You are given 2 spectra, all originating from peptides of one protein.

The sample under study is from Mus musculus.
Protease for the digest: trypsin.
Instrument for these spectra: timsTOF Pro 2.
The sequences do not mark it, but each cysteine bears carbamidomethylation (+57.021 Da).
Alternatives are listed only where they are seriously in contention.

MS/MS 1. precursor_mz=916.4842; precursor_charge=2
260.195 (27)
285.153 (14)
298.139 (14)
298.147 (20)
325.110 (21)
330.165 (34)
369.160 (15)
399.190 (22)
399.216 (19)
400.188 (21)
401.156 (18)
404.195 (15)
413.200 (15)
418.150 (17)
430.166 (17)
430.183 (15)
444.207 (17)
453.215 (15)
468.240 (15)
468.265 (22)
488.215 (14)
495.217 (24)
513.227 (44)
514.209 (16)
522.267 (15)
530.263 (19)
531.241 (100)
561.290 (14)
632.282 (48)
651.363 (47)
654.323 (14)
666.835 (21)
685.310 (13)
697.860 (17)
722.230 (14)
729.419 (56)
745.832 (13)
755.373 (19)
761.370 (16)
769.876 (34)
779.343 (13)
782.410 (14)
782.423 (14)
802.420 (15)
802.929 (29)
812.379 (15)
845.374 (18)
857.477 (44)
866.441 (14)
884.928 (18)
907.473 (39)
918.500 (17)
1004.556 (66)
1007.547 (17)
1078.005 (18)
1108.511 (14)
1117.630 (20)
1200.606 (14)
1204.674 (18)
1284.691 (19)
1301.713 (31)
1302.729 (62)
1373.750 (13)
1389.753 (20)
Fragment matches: 260.20 y2 +LK, 729.42 y6, 857.48 y7 +Q, 1004.56 y8 +F, 1117.63 y9 +I, 1204.67 y10 +S, 1301.71 y11 +P, 651.36 y11^2+, 802.42 y14^2+ +TNS, 330.17 b3 +LDT, 444.21 b4 +N, 531.24 b5 +S, 1284.69 y11-NH3, 513.23 b5-H2O, 514.21 b5-NH3, 907.47 p-H2O^2+, 802.93 y14^2+ isotope
Matches: {"LDTNSPSIFQNLNQLK": "secure, 99%"}

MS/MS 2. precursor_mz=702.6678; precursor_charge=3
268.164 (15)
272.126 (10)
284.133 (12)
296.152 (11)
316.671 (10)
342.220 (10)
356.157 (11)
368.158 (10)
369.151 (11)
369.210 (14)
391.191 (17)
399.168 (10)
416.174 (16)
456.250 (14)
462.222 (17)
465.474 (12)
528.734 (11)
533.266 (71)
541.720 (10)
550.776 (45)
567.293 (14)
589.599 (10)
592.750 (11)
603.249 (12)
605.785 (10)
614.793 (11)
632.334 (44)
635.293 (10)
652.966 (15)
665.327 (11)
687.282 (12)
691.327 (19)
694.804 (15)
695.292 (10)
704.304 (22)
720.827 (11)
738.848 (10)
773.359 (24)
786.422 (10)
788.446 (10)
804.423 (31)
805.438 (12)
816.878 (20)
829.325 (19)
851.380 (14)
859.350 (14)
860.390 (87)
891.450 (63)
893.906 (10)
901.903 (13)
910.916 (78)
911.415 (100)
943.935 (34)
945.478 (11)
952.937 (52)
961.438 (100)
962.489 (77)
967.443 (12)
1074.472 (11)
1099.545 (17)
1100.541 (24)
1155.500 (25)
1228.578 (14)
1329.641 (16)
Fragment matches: 391.19 y3 +SER, 533.27 y5 +AA, 632.33 y6 +V, 316.67 y6^2+, 804.42 y8 +TA, 891.45 y9 +S, 962.49 y10 +A, 1099.55 y11 +H, 1228.58 y12 +E, 614.79 y12^2+, 1329.64 y13 +T, 665.33 y13^2+, 773.36 y15^2+ +SE, 816.88 y16^2+ +S, 860.39 y17^2+ +S, 910.92 y18^2+ +T, 961.44 y19^2+ +T, 605.79 y12-H2O^2+, 851.38 y17-H2O^2+, 901.90 y18-H2O^2+, 268.16 b3-H2O, 369.21 b4-H2O, 456.25 b5-H2O, 368.16 int(TEH), 911.42 y18^2+ isotope
Matches: {"ALTTSSSETEHASTAVAASER": "secure, 99%"}

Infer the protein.
Neurobeachin-like protein 2 (Nbeal2, Q6ZQA0).